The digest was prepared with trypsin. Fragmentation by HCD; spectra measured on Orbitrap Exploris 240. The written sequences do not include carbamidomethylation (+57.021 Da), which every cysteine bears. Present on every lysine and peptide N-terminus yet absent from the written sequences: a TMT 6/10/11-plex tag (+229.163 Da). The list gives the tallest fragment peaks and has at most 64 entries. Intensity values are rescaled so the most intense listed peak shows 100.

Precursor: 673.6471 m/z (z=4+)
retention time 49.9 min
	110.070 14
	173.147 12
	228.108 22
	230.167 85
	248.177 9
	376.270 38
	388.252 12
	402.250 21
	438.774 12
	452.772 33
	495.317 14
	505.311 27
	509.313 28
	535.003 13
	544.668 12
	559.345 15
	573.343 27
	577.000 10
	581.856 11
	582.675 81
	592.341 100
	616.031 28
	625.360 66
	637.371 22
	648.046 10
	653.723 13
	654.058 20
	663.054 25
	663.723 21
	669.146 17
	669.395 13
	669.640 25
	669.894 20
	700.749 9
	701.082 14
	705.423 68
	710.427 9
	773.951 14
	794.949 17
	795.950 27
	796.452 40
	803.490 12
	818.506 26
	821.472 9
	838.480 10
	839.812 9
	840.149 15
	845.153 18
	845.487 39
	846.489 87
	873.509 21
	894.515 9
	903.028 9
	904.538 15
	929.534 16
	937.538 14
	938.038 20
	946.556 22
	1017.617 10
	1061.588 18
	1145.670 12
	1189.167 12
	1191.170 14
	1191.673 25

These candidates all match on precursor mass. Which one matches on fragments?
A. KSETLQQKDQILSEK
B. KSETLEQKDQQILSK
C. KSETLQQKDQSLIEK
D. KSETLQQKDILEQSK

Candidate A, KSETLQQKDQILSEK.

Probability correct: 0.99
Interpreted peaks:
y1 376.270
y2 505.311
y3 592.341
y4 705.423
y5 818.506
y6 946.556
y7 1061.588
y9(2+) 773.951
y11(2+) 894.515
b3 803.490
b3(2+) 402.250
b4 904.538
b4(2+) 452.772
b5 1017.617
b5(2+) 509.313
b6 1145.670
b6(2+) 573.343
b7(2+) 637.371
b9(2+) 873.509
b9(3+) 582.675
b10(2+) 937.538
b10(3+) 625.360
b11(3+) 663.054
b12(3+) 700.749
y6-NH3 929.534
precursor-H2O(4+) 669.146
precursor-NH3(4+) 669.395
intact tag 230.167
precursor-NH3(4+) M+1 669.640
precursor-NH3(4+) M+2 669.894
b12(3+) M+1 701.082
b10(2+) M+1 938.038